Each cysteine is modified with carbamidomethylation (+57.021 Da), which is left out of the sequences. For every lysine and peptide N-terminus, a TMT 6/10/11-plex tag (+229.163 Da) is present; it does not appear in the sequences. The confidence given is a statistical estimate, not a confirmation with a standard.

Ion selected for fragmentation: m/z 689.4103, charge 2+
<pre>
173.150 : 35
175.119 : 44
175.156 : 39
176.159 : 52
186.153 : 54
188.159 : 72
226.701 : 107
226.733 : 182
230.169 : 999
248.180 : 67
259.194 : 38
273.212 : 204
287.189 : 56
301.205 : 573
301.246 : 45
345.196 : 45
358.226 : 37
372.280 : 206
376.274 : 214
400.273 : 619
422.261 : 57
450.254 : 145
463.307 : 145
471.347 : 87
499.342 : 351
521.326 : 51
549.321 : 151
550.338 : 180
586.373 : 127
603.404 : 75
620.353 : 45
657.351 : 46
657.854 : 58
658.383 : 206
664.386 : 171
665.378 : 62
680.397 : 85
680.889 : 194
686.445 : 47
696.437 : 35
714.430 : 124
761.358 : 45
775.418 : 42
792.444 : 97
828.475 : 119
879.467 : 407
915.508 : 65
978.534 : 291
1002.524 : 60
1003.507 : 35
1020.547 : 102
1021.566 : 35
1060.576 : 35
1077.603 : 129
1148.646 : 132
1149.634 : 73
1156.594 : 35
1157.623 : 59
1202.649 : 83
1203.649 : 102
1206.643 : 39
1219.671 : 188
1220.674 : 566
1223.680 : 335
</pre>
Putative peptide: AVVSQNSSK
Confidence in the match: probable, 90%
Alternatives: none found
Modifications: only the fixed ones
Molecular formula: C53[13C]8H106N14[15N]2O19
Mass error: +2.3 ppm
Share of listed intensity explained: 61%
Bond coverage: 8 of 8
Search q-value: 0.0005
Cleavage: one end was not made by the enzyme
Explained peaks: 376.274 [y(1)], 463.307 [y(2)], 550.338 [y(3)], 664.386 [y(4)], 792.444 [y(5)], 879.467 [y(6)], 978.534 [y(7)], 1077.603 [y(8)], 301.205 [b(1)], 400.273 [b(2)], 499.342 [b(3)], 586.373 [b(4)], 714.430 [b(5)], 828.475 [b(6)], 915.508 [b(7)], 775.418 [y(5)-NH3], 1060.576 [y(8)-NH3], 273.212 [a(1)], 372.280 [a(2)], 471.347 [a(3)], 686.445 [a(5)], 680.397 [precursor-H2O²⁺], 680.889 [precursor-NH3²⁺], 230.169 [whole tag], 665.378 [y(4) isotope]

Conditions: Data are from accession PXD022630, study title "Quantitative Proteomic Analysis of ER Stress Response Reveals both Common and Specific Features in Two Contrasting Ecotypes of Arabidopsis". Sample: Arabidopsis thaliana. Whole 9-day-old seedlings treated 12 h with 5 µg/mL tunicamycin or untreated; urea lysis, TCA precipitation, trypsin digestion, TMT labelling, high-pH reverse-phase fractionation, nanoLC-MS/MS on Q Exactive Plus. Experimental condition: material: whole seedlings. Peptides were produced with trypsin as the protease. How were the ions fragmented? By HCD.